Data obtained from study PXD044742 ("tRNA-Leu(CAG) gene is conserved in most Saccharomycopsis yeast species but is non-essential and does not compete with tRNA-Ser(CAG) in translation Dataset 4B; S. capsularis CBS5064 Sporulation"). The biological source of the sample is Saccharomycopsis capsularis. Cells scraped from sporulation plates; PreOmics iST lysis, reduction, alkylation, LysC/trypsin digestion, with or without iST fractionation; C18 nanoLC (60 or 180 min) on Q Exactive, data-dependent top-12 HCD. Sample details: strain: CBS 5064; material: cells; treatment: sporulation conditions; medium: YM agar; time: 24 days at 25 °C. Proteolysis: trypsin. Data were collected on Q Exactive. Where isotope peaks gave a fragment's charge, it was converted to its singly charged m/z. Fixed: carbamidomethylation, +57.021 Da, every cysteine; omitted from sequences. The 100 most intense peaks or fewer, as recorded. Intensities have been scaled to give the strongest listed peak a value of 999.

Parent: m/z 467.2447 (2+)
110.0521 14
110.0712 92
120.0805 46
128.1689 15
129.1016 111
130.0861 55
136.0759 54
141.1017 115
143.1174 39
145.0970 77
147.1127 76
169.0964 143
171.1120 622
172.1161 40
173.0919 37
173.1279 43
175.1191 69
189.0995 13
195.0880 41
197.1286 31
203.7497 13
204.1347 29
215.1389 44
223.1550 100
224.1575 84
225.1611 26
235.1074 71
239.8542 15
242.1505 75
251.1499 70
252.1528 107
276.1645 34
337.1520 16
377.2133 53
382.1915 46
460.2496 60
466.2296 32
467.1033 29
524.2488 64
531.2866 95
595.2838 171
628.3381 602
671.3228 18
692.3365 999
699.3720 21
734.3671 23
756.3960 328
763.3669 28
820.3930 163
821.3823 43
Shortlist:
1) IGAPAM[Oxidation]TSR[Methyl]	possible
Observed mass: 932.475 Da
Explained peaks: 276.16 y2; 377.21 y3; 524.25 y4; 595.28 y5; 692.34 y6; 763.37 y7; 382.19 y7++; 820.39 y8; 171.11 b2; 242.15 b3; 460.25 y4-CH4SO; 531.29 y5-CH4SO; 628.34 y6-CH4SO; 699.37 y7-CH4SO; 756.40 y8-CH4SO; 143.12 a2; 141.10 AP-CO internal; 169.10 AP internal; 172.12 b2 isotope